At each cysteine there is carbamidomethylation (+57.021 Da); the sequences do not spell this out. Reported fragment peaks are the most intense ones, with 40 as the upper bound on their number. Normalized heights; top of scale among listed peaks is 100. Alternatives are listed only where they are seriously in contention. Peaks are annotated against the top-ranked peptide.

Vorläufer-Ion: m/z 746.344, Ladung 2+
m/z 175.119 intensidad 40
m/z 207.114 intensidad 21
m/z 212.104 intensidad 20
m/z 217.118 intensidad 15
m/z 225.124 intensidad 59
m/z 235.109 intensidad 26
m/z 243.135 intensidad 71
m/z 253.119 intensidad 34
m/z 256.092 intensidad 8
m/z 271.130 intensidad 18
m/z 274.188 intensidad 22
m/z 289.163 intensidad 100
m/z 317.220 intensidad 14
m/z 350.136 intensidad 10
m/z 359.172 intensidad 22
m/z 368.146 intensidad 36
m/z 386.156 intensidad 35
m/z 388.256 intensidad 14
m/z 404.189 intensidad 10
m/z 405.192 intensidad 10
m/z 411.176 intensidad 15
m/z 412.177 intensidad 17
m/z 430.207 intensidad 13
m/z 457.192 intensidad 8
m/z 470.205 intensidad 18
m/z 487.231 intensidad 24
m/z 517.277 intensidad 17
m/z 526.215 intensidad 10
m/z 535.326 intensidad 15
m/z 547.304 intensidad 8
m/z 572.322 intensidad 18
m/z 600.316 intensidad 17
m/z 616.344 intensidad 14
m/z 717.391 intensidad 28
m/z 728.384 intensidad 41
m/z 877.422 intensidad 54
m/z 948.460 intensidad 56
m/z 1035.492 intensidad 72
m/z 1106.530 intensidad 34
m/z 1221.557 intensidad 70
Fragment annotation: 175.119 (y1), 274.188 (y2), 517.277 (y4), 616.344 (y5), 717.391 (y6), 877.422 (y7), 948.460 (y8), 1035.492 (y9), 1106.530 (y10), 1221.557 (y11), 271.130 (b2), 386.156 (b3), 457.192 (b4), 430.207 (y7-H2O++), 253.119 (b2-H2O), 368.146 (b3-H2O), 526.215 (b5-H2O), 243.135 (a2)
Best match: [Acetyl]-EVDASACTVNEVR
How sure: tentative, 55%
Lower-ranked matches: none

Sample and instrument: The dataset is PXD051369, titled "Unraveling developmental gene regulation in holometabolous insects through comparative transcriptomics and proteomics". Organism(s): Bombyx mori. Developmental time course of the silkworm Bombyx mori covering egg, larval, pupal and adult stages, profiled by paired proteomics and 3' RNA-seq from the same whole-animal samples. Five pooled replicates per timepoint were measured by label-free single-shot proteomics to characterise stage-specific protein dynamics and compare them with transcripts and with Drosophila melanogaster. Recorded for this sample: material: whole animal; time: pupa, day 3 post-pupation; stage: pupa. Proteins were subjected to digestion with trypsin. MS2 spectra: HCD, acquired on Orbitrap Exploris 480.